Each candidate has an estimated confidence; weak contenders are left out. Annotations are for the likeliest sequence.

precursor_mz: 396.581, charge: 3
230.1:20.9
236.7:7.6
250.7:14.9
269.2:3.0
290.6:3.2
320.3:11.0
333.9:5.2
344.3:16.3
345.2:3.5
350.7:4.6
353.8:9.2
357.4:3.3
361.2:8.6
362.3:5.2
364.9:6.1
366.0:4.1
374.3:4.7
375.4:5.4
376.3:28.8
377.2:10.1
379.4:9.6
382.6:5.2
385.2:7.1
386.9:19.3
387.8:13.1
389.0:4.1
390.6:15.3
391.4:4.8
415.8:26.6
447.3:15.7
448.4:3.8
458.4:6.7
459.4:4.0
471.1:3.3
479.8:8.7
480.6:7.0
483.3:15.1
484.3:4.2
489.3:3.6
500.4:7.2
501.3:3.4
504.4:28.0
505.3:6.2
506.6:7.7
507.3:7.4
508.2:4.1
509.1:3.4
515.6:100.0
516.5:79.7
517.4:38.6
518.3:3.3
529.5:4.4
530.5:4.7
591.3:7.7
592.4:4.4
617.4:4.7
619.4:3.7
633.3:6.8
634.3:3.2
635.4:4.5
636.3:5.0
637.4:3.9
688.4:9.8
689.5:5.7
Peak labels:
376.3,y(1) +K(tmt)
447.3,y(2) +A
504.4,y(3) +G
591.3,y(4) +S
688.4,y(5) +P
344.3,b(1) +(tmt)-N
500.4,b(2) +R
250.7,b(2)(2+)
483.3,b(2)-NH3
390.6,precursor-H2O(3+)
377.2,y(1)+i
448.4,y(2)+i
484.3,b(2)-NH3+i
505.3,y(3)+i
689.5,y(5)+i
Top hit: (tmt)-NRPSGAK(tmt)
Est. probability: 0.99
Mods: a TMT 6/10/11-plex tag on the N-terminus and a TMT 6/10/11-plex tag on K7
Molecular formula: C45[13C]8H92N14[15N]2O14
Matched intensity: 27%

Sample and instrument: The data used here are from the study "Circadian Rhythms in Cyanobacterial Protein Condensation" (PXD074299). Sampled organism(s): Synechococcus elongatus PCC 7942 = FACHB-805. Conditions of this sample: strain: PCC 7942; time: dusk; extract: insoluble pellet fraction. enzyme=trypsin. Instrument: Orbitrap Fusion Lumos; fragmentation: CID. Fragments were measured at unit resolution, so match them within 0.5 m/z.